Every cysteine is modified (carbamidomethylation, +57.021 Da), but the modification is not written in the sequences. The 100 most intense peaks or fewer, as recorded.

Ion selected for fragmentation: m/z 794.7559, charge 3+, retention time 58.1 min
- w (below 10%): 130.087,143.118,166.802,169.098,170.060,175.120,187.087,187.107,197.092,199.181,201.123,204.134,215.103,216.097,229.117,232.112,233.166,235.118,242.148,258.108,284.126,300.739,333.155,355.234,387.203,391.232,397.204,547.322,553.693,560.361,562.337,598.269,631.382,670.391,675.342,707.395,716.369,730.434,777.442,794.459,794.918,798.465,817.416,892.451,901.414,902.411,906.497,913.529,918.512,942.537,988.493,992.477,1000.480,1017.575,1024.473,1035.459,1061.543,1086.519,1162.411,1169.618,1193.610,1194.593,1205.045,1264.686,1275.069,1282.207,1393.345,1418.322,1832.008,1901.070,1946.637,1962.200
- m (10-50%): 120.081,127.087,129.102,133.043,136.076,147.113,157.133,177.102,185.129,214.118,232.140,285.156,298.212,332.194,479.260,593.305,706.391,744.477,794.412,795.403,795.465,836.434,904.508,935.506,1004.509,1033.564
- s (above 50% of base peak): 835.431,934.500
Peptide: ALLPHVLCK(carb)NCVVELNFGQK (0.99)
Chemical formula: C105H172N30O29S2
Calculated monoisotopic mass: 2381.2348 Da
Backbone bonds with an ion: 12 of 19
Protein: Heterogeneous nuclear ribonucleoprotein U-like protein 2 (HNRNPUL2, Q1KMD3)
Order not shown by the fragments: A1-L2, P4-L7, K9-C11, G18-Q19
Fragment annotation: 934.500 [y(8)] | 835.431 [y(7)] | 935.506 [y(8) isotope] | 129.102 [y(1)-H2O] | 706.391 [y(6)] | 185.129 [b(2)] | 1033.564 [y(9)] | 157.133 [a(2)] | 120.081 [imm. F] | 593.305 [y(5)] | 836.434 [y(7) isotope] | 147.113 [y(1)] | 332.194 [y(3)] | 904.508 [b(8)] | 744.477 [b(7)] | 133.043 [imm. C(cam)] | 298.212 [b(3)] | 479.260 [y(4)] | 707.395 [y(6) isotope] | 235.118 [internal PH] | 130.087 [y(1)-NH3] | 333.155 [internal FGQ] | 229.117 [internal VE] | 817.416 [y(7)-H2O] | 716.369 [b(12)-NH3^2+] | 201.123 [internal VE-CO] | 675.342 [b(11)^2+]

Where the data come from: Sample source (organism): Homo sapiens. Recorded for this sample: clinical group: histologically normal; time: adult; material: CD4+ T cells; extract: SDS-PAGE gel protein fractionation; method: gel fractionation, LTQ Orbitrap Velos; fraction: 35. The protein sample was treated with trypsin for digestion. Tandem mass spectra were obtained by HCD.